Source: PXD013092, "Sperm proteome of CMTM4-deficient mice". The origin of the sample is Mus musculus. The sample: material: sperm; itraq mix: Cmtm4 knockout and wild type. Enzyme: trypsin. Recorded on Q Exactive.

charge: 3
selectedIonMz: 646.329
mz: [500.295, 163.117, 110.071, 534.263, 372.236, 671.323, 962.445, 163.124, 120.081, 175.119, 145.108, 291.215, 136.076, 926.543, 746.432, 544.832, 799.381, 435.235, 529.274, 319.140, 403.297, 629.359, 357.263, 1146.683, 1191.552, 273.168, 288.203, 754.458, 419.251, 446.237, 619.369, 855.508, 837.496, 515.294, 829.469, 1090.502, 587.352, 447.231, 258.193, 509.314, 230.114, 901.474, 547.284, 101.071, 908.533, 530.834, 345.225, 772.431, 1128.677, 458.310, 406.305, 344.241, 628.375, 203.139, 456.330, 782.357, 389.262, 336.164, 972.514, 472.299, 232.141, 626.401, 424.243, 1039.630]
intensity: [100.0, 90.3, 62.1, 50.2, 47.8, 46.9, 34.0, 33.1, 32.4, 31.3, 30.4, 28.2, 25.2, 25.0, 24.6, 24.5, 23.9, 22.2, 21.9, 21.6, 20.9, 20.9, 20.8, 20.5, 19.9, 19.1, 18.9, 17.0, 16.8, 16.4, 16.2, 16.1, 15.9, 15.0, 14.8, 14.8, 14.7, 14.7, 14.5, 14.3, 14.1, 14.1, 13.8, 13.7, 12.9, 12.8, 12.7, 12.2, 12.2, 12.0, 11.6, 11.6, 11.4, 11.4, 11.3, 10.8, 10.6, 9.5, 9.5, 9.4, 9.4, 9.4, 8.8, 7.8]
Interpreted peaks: y(1) +R 175.12 | y(4) +SGQ 447.23 | y(5) +S 534.26 | y(6) +H 671.32 | y(6)²⁺ 336.16 | y(7) +Q 799.38 | y(8) +Y 962.45 | y(9) +Q 1090.50 | y(10) +T 1191.55 | b(2) +[iTRAQ4plex]-GA 273.17 | b(3) +V 372.24 | b(4) +Q 500.30 | b(6) +FV 746.43 | y(7)-NH3 782.36 | b(5)-H2O 629.36 | b(7)-H2O 829.47 | a(3) 344.24 | a(4) 472.30 | int(TQ) 230.11 | int(AVQF) 446.24 | Imm-Q 101.07 | Imm-H 110.07 | Imm-F 120.08 | Imm-Y 136.08 | tag ion 145.11
Peptide call: [iTRAQ4plex]-GAVQFVTQYQHSSGQR
Estimated probability: 0.99
Formula: C81[13C]3H129N26[15N]O26; Share of listed intensity explained: 50%; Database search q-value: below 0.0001; Neutral mass: 1935.965 Da; Order not shown by the fragments: G1-A2, F5-V6, S13-Q15